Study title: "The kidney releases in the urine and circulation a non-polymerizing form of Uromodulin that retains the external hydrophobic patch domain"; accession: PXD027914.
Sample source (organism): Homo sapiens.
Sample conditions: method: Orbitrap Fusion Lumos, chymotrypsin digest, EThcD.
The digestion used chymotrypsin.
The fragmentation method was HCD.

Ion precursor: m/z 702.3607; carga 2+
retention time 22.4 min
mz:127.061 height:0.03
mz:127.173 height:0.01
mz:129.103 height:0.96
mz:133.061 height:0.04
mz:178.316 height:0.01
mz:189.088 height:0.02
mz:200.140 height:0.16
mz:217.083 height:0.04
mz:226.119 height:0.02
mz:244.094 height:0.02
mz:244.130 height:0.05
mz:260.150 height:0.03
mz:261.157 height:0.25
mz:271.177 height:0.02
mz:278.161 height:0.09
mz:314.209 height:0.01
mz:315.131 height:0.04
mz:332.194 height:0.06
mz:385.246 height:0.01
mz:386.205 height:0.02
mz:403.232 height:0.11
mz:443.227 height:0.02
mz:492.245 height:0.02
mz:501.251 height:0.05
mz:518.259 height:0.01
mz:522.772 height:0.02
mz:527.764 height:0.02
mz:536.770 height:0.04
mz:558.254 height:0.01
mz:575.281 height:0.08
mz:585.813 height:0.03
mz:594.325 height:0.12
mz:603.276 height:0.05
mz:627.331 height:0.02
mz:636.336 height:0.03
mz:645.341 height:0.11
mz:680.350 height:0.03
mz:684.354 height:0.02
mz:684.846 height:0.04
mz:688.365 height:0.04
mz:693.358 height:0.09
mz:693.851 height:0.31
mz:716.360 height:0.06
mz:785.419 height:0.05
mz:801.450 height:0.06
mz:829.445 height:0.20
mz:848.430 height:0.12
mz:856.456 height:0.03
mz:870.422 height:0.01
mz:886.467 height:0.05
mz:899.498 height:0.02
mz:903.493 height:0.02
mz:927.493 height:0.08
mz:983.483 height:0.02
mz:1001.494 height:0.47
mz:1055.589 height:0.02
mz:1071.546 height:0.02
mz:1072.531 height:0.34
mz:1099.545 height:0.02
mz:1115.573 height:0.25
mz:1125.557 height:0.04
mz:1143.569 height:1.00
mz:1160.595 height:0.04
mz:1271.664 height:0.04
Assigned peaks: 133.061 y1 +N; 261.157 y2 +K; 332.194 y3 +A; 403.232 y4 +A; 518.259 y5 +D; 575.281 y6 +G; 688.365 y7 +I; 801.450 y8 +L; 594.325 y11++ +TER; 217.083 b2 +TD; 603.276 b5 +TER; 716.360 b6 +L; 829.445 b7 +I; 886.467 b8 +G; 1001.494 b9 +D; 501.251 b9++; 1072.531 b10 +A; 536.770 b10++; 1143.569 b11 +A; 1271.664 b12 +K; 636.336 b12++; 244.130 y2-NH3; 386.205 y4-NH3; 558.254 y6-NH3; 585.813 y11-NH3++; 983.483 b9-H2O; 492.245 b9-H2O++; 527.764 b10-H2O++; 1125.557 b11-H2O; 627.331 b12-H2O++; 189.088 a2; 1115.573 a11; 693.358 precursor-H2O++; 693.851 precursor-NH3++; 200.140 internal AK; 244.094 internal GDA; 271.177 internal AAK; 315.131 internal GDAA
Proposed sequence: TDTERLIGDAAKN
Chance of being right: 99%
Lower-ranked matches: none in contention
Precursor mass error: +1.2 ppm; Intensity explained: 70%; Cleavages seen: 9 of 12; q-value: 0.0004; Specificity: one end was not made by the enzyme